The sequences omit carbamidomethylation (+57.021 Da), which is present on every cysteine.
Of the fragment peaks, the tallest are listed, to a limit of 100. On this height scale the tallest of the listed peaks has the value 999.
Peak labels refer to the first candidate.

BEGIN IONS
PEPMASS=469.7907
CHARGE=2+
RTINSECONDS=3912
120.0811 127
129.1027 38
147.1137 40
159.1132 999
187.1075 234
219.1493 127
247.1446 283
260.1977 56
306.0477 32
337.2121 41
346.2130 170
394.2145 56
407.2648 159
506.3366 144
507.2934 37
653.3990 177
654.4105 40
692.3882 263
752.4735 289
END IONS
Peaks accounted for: a2+ at 159.1132, y6+ at 752.4735, internal VF at 247.1446, b2+ at 187.1075, y5+ at 653.3990, internal VVF at 346.2130, y3+ at 407.2648, y4+ at 506.3366, imm F at 120.0811, internal VF-CO at 219.1493, y2+ at 260.1977, internal FVF at 394.2145, y1+ at 147.1137, y1-H2O+ at 129.1027
Assignment: SVVFVFLK
Conf.: 0.99
Lower-ranked matches: none in contention
Chemical formula: C48H75N9O10
Share of listed intensity explained: 88%
Precursor neutral mass: 937.567 Da

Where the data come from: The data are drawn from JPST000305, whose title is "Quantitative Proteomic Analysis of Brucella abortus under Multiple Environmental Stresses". The sample under study is from Brucella abortus. The sample: strain: 104-M; material: cells. The protease here was trypsin. Instrument of acquisition: Q Exactive.